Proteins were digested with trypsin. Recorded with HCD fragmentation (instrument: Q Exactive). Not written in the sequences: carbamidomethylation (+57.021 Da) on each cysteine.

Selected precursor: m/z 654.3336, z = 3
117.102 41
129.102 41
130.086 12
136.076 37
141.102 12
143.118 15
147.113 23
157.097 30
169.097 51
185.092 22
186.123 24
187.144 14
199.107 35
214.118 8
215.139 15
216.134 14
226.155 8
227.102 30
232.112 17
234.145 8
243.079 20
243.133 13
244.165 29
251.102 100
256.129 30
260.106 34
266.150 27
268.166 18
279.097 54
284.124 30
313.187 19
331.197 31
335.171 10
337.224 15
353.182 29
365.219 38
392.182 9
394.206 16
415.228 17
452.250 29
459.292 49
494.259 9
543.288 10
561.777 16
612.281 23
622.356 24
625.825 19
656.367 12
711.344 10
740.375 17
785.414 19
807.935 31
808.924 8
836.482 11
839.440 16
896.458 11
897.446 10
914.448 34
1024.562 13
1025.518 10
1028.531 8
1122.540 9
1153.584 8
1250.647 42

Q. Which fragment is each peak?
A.
147.11  y1 +K
459.29  y4 +PSK
622.36  y5 +Y
836.48  y7 +TL
1153.58  y10 +EGM
1250.65  y11 +P
625.83  y11++
807.94  y15++
260.11  b2 +VC
612.28  b6
711.34  b7 +V
129.10  y1-H2O
130.09  y1-NH3
232.11  a2
266.15  PPA internal
268.17  PAV internal
284.12  PEG internal
313.19  PSK internal
353.18  SPPA internal
365.22  PPAV internal
494.26  PAVPE internal
136.08  Y immonium

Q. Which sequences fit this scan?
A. VCSPPAVPEGMTLYPSKK
Reliability: 98%
Likely interfering peptide: DYIEELQGNPK (2+), giving y2 244.17, b2 279.10, b3 392.18, y4 415.23, y5 543.29, y7 785.41